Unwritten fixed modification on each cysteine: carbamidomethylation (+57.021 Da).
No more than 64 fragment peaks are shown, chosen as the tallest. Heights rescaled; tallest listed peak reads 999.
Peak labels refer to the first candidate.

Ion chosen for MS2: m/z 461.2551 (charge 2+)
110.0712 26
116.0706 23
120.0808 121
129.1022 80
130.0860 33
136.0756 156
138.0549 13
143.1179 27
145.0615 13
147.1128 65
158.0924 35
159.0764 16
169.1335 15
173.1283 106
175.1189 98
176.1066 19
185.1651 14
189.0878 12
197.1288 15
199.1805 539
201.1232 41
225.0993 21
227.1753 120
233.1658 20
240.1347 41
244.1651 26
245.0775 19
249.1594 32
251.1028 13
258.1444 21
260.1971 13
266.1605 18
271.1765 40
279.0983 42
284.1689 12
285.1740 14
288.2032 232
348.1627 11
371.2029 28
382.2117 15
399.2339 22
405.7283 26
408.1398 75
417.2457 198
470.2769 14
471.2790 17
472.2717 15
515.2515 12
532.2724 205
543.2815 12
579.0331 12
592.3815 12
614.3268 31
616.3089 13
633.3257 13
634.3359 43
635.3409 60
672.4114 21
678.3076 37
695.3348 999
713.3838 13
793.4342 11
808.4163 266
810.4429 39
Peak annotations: {"695.3348": "y5", "199.1805": "a2", "808.4163": "y6", "288.2032": "y2", "532.2724": "y4", "417.2457": "y3", "136.0756": "Imm-Y", "227.1753": "b2", "175.1189": "y1", "408.1398": "int(YDE)", "279.0983": "int(YD)", "271.1765": "y2-NH3", "678.3076": "y5-NH3", "158.0924": "y1-NH3", "399.2339": "y3-H2O", "245.0775": "int(DE)", "251.1028": "int(YD-CO)"}
Interpretation: LLYDEIR
Estimated probability: 0.99
Mods: none; Formula: C42H68N10O13; Precursor error: -1.2 ppm; Explained intensity: 71%; Cleavages seen: 6 of 6; Protein: Small ribosomal subunit protein uS2m (MRP4, P32902); Neutral mass: 920.496 Da; Residues whose order the peaks leave open: none

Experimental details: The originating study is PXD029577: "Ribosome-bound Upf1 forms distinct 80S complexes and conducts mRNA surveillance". The sample was sourced from Saccharomyces cerevisiae. Experimental condition: method: Orbitrap Fusion Lumos, C-terminal FLAG tag dataset. The sample was digested using trypsin.